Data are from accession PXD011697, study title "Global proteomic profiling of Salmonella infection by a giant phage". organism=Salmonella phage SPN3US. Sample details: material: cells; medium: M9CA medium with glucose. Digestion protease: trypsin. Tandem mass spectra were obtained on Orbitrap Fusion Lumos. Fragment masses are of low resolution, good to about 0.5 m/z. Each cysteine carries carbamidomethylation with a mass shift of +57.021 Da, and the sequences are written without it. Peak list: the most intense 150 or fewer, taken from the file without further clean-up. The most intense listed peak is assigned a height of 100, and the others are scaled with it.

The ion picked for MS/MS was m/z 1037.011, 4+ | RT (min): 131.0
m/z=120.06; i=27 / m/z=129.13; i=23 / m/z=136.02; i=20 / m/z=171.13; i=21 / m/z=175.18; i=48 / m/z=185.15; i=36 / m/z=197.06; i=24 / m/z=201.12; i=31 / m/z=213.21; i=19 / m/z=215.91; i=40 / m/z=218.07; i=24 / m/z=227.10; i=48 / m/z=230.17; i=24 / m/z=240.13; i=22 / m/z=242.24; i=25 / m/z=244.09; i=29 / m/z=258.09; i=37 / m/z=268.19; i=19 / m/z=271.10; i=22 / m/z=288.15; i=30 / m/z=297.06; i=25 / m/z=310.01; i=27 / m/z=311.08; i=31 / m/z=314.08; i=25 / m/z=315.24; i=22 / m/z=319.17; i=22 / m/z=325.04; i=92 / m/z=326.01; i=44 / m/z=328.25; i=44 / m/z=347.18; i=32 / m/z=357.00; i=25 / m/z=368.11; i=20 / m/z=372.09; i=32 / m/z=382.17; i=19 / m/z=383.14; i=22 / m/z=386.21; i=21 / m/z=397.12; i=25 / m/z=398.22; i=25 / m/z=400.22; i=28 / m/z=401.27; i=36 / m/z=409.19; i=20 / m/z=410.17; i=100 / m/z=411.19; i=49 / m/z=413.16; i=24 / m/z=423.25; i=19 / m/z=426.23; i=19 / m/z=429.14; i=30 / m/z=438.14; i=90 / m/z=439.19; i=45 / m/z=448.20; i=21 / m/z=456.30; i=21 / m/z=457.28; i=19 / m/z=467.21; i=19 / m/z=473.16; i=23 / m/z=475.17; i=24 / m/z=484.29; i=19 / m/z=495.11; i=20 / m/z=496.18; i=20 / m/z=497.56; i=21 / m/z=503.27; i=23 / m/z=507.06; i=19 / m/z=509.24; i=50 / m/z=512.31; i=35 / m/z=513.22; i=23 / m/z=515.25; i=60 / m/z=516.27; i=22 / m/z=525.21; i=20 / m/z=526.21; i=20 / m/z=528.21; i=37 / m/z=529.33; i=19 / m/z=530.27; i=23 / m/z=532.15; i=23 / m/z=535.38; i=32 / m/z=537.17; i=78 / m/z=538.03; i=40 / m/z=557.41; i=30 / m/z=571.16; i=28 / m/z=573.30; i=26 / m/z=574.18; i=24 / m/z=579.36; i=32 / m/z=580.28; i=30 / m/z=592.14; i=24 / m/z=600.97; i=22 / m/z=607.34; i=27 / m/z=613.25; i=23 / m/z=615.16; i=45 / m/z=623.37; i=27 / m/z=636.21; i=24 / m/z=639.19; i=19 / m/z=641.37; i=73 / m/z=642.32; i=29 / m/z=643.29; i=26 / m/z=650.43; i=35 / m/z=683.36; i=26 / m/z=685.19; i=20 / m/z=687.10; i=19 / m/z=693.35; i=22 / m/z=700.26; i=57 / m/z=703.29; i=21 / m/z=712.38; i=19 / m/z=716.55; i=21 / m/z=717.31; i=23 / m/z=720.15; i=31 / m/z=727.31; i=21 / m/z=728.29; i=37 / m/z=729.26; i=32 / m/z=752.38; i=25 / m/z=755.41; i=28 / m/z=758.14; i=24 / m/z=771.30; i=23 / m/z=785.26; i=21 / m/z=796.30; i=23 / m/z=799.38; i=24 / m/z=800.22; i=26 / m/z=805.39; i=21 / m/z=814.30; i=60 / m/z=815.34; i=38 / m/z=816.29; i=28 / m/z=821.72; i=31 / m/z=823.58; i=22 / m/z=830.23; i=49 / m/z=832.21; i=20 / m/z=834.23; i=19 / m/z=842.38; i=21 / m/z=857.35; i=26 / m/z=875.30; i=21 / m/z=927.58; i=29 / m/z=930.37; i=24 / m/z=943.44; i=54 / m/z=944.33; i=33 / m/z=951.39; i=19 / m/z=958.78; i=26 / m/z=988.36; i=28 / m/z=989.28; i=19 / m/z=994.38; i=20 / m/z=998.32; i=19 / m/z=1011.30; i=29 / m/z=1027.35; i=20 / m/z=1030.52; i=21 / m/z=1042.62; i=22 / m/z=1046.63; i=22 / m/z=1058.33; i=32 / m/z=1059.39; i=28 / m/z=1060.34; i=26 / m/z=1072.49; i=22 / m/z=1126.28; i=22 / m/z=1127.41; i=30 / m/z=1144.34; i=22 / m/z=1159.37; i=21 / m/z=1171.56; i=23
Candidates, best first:
1. NEQMAELLSGALAPETLAESFIAVCGE[+14.0157]QLDENGQNLIR 0.25
2. NEQMAE[+14.0157]LLSGALAPETLAESFIAVCGEQLDENGQNLIR 0.05
The fragments leave the site open.
Peaks accounted for under the best match:
  120.06 imm(F)
  175.18 y1
  215.91 a2
  244.09 b2
  288.15 y2
  372.09 b3
  401.27 y3
  503.27 b4
  515.25 y4
  516.27 y4 iso1
  650.43 y11^2+
  700.26 y6
  703.29 b6
  814.30 y7
  815.34 y7 iso1
  943.44 y8
  944.33 y8 iso1
  1058.33 y9
  1171.56 y10